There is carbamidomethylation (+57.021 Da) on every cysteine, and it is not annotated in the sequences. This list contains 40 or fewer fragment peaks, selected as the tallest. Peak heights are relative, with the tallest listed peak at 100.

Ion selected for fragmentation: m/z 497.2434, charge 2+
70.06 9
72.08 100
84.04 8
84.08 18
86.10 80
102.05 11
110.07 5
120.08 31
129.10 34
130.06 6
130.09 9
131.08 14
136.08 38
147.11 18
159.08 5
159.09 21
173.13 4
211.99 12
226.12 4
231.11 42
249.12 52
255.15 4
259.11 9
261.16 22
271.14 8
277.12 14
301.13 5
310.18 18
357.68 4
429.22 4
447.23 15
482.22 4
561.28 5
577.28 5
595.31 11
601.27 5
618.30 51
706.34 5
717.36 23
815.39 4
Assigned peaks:
y1+ +K 147.11
y2+ +N 261.16
y3+ +W 447.23
y4+ +N 561.28
y5+ +G 618.30
y6+ +V 717.36
b2+ +EF 277.12
y1-H2O+ 129.10
y1-NH3+ 130.09
y3-H2O+ 429.22
y5-NH3+ 601.27
b2-H2O+ 259.11
a1+ 102.05
a2+ 249.12
int. VGN 271.14
int. NW 301.13
Imm-V 72.08
Imm-E-H2O 84.04
Imm-K-NH3 84.08
Imm-F 120.08
Imm-W 159.09
Proposed sequence: EFVGNWNK
Reliability: almost certain, 99%
Competing matches: none found
Modifications: none; Monoisotopic mass: 992.4716 Da; Precursor error: +0.7 ppm; Explained intensity: 63%; Bonds covered: 6 of 7; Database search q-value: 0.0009; From protein: Lactadherin (MFGE8, Q08431); Precursor neutral mass: 992.472 Da; Residues the ladder does not order: E1-F2

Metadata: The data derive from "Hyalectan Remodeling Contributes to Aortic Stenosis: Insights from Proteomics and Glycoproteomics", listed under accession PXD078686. Material from Homo sapiens was analysed. Enzyme: trypsin. For these measurements the instrument was Q Exactive HF and fragmentation was done by HCD.